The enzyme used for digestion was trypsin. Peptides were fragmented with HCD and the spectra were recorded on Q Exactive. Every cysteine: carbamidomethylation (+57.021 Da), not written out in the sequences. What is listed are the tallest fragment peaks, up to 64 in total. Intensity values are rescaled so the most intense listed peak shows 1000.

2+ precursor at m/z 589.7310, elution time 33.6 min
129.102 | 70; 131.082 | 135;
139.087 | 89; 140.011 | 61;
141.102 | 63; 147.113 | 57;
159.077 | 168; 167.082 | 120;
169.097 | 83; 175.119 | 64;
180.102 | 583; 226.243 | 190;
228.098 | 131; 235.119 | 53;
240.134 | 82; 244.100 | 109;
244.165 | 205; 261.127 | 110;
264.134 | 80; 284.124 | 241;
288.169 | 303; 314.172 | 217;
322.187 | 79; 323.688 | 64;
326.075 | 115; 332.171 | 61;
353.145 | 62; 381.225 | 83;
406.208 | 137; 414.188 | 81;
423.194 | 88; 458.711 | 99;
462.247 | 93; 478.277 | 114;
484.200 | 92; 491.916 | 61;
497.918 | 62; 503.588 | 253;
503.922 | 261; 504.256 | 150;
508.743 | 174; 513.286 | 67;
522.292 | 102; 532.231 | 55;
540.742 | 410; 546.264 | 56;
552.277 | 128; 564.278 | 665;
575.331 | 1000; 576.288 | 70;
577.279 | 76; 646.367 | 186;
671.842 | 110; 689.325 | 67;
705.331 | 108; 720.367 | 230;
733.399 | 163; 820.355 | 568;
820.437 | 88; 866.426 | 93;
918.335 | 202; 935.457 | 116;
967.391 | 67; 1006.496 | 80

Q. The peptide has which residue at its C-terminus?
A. Arginine (R)

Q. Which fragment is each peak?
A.
820.355 → y7-H3PO4+
540.742 → precursor-H3PO4++
918.335 → y7+
261.127 → b2+
705.331 → y6-H3PO4+
462.247 → y4-H3PO4+
484.200 → y8-H3PO4++
322.187 → y2+
576.288 → y5-H3PO4+
967.391 → y8-H3PO4+
175.119 → y1+

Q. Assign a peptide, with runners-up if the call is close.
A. LM[Oxidation]DENAS[Phospho]FR
Match probability: 99%

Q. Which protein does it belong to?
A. Uncharacterized protein (At1g24160, A0A654EEG3), residues 102 to 110; it is shared, with other genes numbering 3.

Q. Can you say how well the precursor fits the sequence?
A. Compared with the calculated m/z (589.7310), the error amounts to 0.0 ppm.

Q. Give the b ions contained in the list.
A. b2.